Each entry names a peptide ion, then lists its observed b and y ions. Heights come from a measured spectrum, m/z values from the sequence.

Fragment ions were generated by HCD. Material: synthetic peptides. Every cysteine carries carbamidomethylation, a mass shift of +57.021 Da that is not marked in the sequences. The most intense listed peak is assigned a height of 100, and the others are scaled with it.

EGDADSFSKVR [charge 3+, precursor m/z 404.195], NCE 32
<peaks>
175.119	23.0 y1+
187.071	20.0 b2+
201.645	1.0 y3++
245.161	8.0 y4++
274.187	20.0 y2+
302.098	6.0 b3+
318.695	25.0 y5++
362.211	52.0 y6++
402.282	22.0 y3+
419.725	48.0 y7++
455.243	31.0 y8++
489.314	100.0 y4+
512.757	8.0 y9++
541.267	5.0 y10++
636.383	35.0 y5+
723.415	30.0 y6+
838.442	17.0 y7+
909.479	3.0 y8+
</peaks>

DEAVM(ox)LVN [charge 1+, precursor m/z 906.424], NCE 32
<peaks>
232.129	16.0 y2+
245.077	37.0 b2+
316.114	100.0 b3+
415.182	70.0 b4+
492.249	14.0 y4+
562.218	63.0 b5+
675.302	46.0 b6+
</peaks>

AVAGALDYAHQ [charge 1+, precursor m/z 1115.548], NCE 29
<peaks>
147.076	7.0 y1+
171.113	1.0 b2+
242.150	2.0 b3+
284.135	100.0 y2+
299.171	5.0 b4+
355.172	40.0 y3+
370.208	15.0 b5+
483.293	9.0 b6+
518.236	49.0 y4+
598.320	20.0 b7+
633.263	31.0 y5+
746.347	17.0 y6+
761.383	25.0 b8+
817.384	8.0 y7+
832.420	25.0 b9+
874.405	19.0 y8+
945.442	24.0 y9+
969.479	61.0 b10+
1044.511	3.0 y10+
</peaks>

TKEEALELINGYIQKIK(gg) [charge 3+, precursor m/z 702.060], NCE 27
<peaks>
131.081	2.0 y1++
230.150	18.0 b2+
261.156	61.0 y1+
315.700	3.0 y4++
336.682	2.0 b6++
359.193	6.0 b3+
372.242	18.0 y5++
374.240	28.0 y2+
401.203	8.0 b7++
453.774	8.0 y6++
457.745	19.0 b8++
482.285	6.0 y7++
488.235	6.0 b4+
502.335	41.0 y3+
514.287	7.0 b9++
539.306	17.0 y8++
559.272	11.0 b5+
571.309	7.0 b10++
595.848	9.0 y9++
599.819	19.0 b11++
630.393	78.0 y4+
672.356	29.0 b6+
681.351	8.0 b12++
743.477	99.0 y5+
801.399	61.0 b7+
808.972	2.0 y13++
865.970	6.0 b15++
873.493	4.0 y14++
906.541	23.0 y6+
914.483	100.0 b8+
922.512	17.0 b16++
938.015	7.0 y15++
963.562	51.0 y7+
1027.567	30.0 b9+
1077.605	60.0 y8+
1141.610	9.0 b10+
1190.689	6.0 y9+
1198.631	18.0 b11+
1361.695	15.0 b12+
1474.779	4.0 b13+
</peaks>

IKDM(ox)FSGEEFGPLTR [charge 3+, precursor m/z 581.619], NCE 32
<peaks>
175.119	9.0 y1+
242.186	3.0 b2+
243.655	38.0 y4++
272.166	10.0 y5++
276.167	14.0 y2+
345.700	5.0 y6++
389.251	16.0 y3+
398.189	1.0 b7++
462.710	3.0 b8++
486.303	60.0 y4+
504.249	3.0 b4+
527.232	2.0 b9++
543.325	100.0 y5+
651.317	3.0 b5+
690.393	50.0 y6+
738.349	3.0 b6+
795.371	5.0 b7+
819.436	13.0 y7+
924.413	11.0 b8+
948.479	1.0 y8+
1005.500	3.0 y9+
1053.456	15.0 b9+
</peaks>